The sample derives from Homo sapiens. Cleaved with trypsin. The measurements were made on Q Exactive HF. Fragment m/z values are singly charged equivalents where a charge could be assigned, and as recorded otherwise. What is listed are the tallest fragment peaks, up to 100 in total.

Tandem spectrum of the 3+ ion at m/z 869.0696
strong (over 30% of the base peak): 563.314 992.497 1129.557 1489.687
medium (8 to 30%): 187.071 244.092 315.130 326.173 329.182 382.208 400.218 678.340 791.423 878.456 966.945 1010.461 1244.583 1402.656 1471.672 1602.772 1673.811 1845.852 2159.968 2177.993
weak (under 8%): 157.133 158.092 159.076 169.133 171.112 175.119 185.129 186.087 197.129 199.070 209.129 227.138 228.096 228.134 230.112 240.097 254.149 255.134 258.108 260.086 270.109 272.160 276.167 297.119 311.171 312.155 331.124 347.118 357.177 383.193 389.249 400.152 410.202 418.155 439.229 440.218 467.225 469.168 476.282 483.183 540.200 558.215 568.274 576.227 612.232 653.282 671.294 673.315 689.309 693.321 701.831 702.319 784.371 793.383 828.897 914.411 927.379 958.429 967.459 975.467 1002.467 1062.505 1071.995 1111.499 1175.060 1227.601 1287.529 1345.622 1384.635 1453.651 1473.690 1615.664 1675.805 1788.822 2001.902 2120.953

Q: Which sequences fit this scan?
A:
#1 AGEGLGTSSGDAISGTDHNSLDSSLTR, 0.99

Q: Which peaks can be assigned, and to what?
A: 157.133 (int(AI-28)); 158.092 (y1-17); 159.076 (int(GT)); 171.112 (int(GL)); 175.119 (y1); 185.129 (int(AI)); 187.071 (int(GE)); 228.134 (int(GLG)); 230.112 (a3); 240.097 (b3-18); 244.092 (int(GEG)); 254.149 (int(LGT-18)); 258.108 (b3); 260.086 (int(SGD)); 272.160 (int(LGT)); 276.167 (y2); 297.119 (b4-18); 315.130 (b4); 329.182 (int(GLGT)); 331.124 (int(SGDA)); 347.118 (int(SSGD)); 357.177 (int(GEGL)); 389.249 (y3); 410.202 (b5-18); 467.225 (b6-18); 476.282 (y4); 563.314 (y5); 568.274 (b7-18); 673.315 (b8); 678.340 (y6); 693.321 (y13-17^2); 701.831 (y13^2); 791.423 (y7); 793.383 (y15-17^2); 828.897 (y16-17^2); 878.456 (y8); 958.429 (y19-17^2); 966.945 (y19^2); 975.467 (y9-17); 992.497 (y9); 1010.461 (y20^2); 1129.557 (y10); 1244.583 (y11); 1345.622 (y12); 1384.635 (y13-18); 1402.656 (y13); 1471.672 (y14-18); 1489.687 (y14); 1602.772 (y15); 1673.811 (y16); 1788.822 (y17); 1845.852 (y18); 2001.902 (y20-18); 2120.953 (y21); 2159.968 (y22-18); 2177.993 (y22)

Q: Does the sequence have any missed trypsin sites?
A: No, none.

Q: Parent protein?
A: Proline-rich protein 12 (PRR12, Q9ULL5), residues 1234 to 1260.

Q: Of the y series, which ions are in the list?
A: y1, y2, y3, y4, y5, y6, y7, y8, y9, y10, y11, y12, y13, y14, y15, y16, y17, y18, y19, y20, y21 and y22.

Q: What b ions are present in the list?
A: b3, b4 and b8.